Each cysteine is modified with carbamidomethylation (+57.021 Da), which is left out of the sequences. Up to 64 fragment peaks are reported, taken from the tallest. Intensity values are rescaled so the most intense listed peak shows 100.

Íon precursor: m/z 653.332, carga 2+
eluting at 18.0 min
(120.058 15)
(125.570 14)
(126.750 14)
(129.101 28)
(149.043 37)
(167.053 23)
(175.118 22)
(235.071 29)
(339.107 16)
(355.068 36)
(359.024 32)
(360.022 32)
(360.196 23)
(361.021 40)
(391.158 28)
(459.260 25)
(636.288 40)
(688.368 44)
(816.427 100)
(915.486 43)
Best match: VGSM(ox)VQQTVNAR
P(correct): 99%
Formula: C52H92N18O19S
Calculated mass: 1304.6507 Da
Matched intensity: 54%
Bond coverage: 6 of 11
Protein match: Aldehyde dehydrogenase family 7 member B4 (ALDH7B4, Q9SYG7)
Position in protein: 248-259
Observed mass: 1304.649 Da
Peak identities:
816.427 → y(7)
688.368 → y(6)
915.486 → y(8)
235.071 → SM(ox) internal
129.101 → a(2)
391.158 → b(4)
459.260 → y(4)
360.196 → y(3)
175.118 → y(1)

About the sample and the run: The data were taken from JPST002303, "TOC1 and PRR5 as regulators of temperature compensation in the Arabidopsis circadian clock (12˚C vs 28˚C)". Derived from Arabidopsis thaliana. Proteolysis: trypsin. Peptides were fragmented with HCD and the spectra were recorded on Orbitrap Exploris 480.